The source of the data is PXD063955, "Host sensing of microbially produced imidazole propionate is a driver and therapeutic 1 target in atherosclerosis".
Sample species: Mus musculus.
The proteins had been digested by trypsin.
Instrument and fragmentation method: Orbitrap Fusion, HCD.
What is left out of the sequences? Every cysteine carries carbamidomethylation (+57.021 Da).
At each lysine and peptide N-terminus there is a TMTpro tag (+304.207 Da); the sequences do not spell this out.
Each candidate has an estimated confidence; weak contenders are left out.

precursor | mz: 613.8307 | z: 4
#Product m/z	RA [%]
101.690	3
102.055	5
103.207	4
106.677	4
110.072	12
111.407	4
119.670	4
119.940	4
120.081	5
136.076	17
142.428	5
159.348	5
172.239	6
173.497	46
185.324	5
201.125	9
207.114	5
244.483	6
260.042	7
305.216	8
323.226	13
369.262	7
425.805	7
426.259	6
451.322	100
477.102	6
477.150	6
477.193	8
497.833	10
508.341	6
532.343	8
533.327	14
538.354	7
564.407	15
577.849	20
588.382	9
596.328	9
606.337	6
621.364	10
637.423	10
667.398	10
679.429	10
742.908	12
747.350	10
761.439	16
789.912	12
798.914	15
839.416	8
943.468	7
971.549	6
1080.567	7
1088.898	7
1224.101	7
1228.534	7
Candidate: KLSGCSQDCEDLK
ID confidence: secure
Modified residues: only the fixed ones | Molecular formula: C84[13C]21H177N21[15N]6O34S2 | Calculated monoisotopic mass: 2451.2919 Da | Mass error: +0.7 ppm | Explained intensity: 36% | Cleavages seen: 9 of 12 | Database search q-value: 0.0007 | Protein match: Prolow-density lipoprotein receptor-related protein 1 (Lrp1, Q91ZX7) | Position in protein: 2949-2961 | Organism: Mus musculus | Order taken from the database: S3-G4, Q7-D8, C9-E10
Assigned peaks: 451.322 [y(1)], 564.407 [y(2)], 679.429 [y(3)], 369.262 [b(1)++], 425.805 [b(2)++], 497.833 [b(4)++], 577.849 [b(5)++], 621.364 [b(6)++], 742.908 [b(8)++], 102.055 [imm. E], 305.216 [cleaved tag]